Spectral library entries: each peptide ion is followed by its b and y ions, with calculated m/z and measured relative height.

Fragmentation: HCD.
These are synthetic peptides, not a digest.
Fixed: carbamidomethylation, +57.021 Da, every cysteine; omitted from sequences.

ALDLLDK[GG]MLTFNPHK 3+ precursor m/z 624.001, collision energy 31
147.1128	100	y1
185.1284	500	b2
284.1717	120	y2
300.1554	539	b3
372.1954	60	y6^2
381.2245	450	y3
413.2395	140	b4
428.7374	60	y7^2
495.2674	150	y4
615.3266	250	y9^2
641.3505	40	b6
642.3358	350	y5
672.8401	410	y10^2
729.3821	549	y11^2
743.3835	849	y6
745.3896	90	b12^2
785.9241	270	y12^2
843.4376	999	y13^2
856.4676	500	y7
883.4883	90	b7
899.9797	80	y14^2
987.5081	340	y8
1014.5289	90	b8
1229.6460	70	y9
1344.6729	80	y10

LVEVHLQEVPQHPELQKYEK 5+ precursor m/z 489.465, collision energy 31
147.1128	270	y1
213.1598	230	b2
220.1130	40	y3^2
276.1554	90	y2
284.1605	40	y4^2
391.2084	40	y9^3
404.7318	40	y6^2
439.2187	200	y3
466.2455	170	y11^3
469.2531	50	y7^2
517.7795	440	y8^2
567.3137	80	y4
578.3297	90	b5
586.3090	240	y9^2
650.3383	30	y10^2
668.3497	130	y16^3
695.3723	60	y5
698.8646	999	y11^2
701.3725	120	y17^3
744.3867	140	y18^3
748.3988	100	y12^2
808.4564	110	y6
812.9201	60	y13^2
818.4281	40	b14^2
876.9494	30	y14^2
933.4915	80	y15^2
937.4989	70	y7
948.5149	30	b8
1034.5516	519	y8
1047.5834	30	b9
1171.6106	110	y9

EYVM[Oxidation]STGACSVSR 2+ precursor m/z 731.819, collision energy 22
175.1190	60	y1
262.1510	290	y2
293.1132	380	b2
361.2194	70	y3
392.1816	210	b3
448.2514	190	y4
536.2315	490	y10^2
539.2170	200	b4
585.7657	989	y11^2
608.2820	300	y5
626.2490	70	b5
667.2974	90	y12^2
679.3192	180	y6
727.2967	70	b6
736.3406	889	y7
784.3182	20	b7
837.3883	519	y8
855.3553	50	b8
924.4203	999	y9
1015.3859	30	b9
1071.4558	629	y10
1102.4180	10	b10
1170.5242	160	y11
1201.4863	30	b11
1288.5184	20	b12

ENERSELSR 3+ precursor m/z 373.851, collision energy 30
175.1190	529	y1
188.1212	20	y3^2
244.0928	30	b2
262.1510	909	y2
374.2090	649	y6^2
375.2350	999	y3
438.7303	529	y7^2
495.7518	470	y8^2
591.3097	280	y5

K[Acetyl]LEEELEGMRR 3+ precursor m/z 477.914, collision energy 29
175.1190	30	y1
260.1447	30	y4^2
284.1969	60	b2
381.2080	60	y6^2
413.2395	20	b3
445.7293	70	y7^2
510.2506	160	y8^2
519.2820	20	y4
574.7719	999	y9^2
631.3139	569	y10^2

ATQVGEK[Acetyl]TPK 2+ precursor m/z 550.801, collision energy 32
147.1128	30	y1
173.0921	100	b2
244.1656	260	y2
301.1506	200	b3
345.2133	130	y3
351.1951	50	y6^2
400.2191	50	b4
400.7292	20	y7^2
464.7585	20	y8^2
515.3188	140	y4
644.3614	80	y5
701.3828	999	y6
800.4512	549	y7
928.5098	130	y8

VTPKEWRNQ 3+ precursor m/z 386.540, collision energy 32
147.0764	120	y1
201.1234	210	b2
261.1194	40	y2
417.2205	90	y3
430.7223	220	y6^2
479.2487	300	y7^2
529.7725	60	y8^2
603.2997	589	y4
732.3423	999	y5
860.4373	500	y6
957.4901	30	y7

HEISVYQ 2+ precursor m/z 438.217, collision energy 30
147.0764	999	y1
267.1088	170	b2
310.1397	160	y2
380.1928	180	b3
467.2249	110	b4
566.2933	200	b5
729.3566	170	b6

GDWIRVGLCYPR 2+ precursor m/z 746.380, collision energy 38
175.1190	150	y1
272.1717	260	y2
359.1350	230	b3
435.2350	60	y3
472.2191	20	b4
510.7740	50	y8^2
567.3160	40	y9^2
595.2657	70	y4
628.3202	100	b5
660.3557	999	y10^2
708.3497	50	y5
727.3886	20	b6
765.3712	390	y6
784.4100	50	b7
864.4396	360	y7
897.4941	110	b8
1020.5408	90	y8
1057.5248	120	b9
1220.5881	70	b10

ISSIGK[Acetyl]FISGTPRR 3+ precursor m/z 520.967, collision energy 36
175.1190	130	y1
201.1234	120	b2
288.1554	20	b3
337.1906	20	y6^2
393.7327	40	y7^2
467.2669	130	y8^2
488.2791	20	b9^2
552.3196	110	y9^2
580.8304	729	y10^2
586.3420	40	y5
637.3724	210	y11^2
673.3740	80	y6
680.8884	599	y12^2
724.4044	999	y13^2
786.4581	50	y7
933.5265	70	y8
1160.6534	30	y10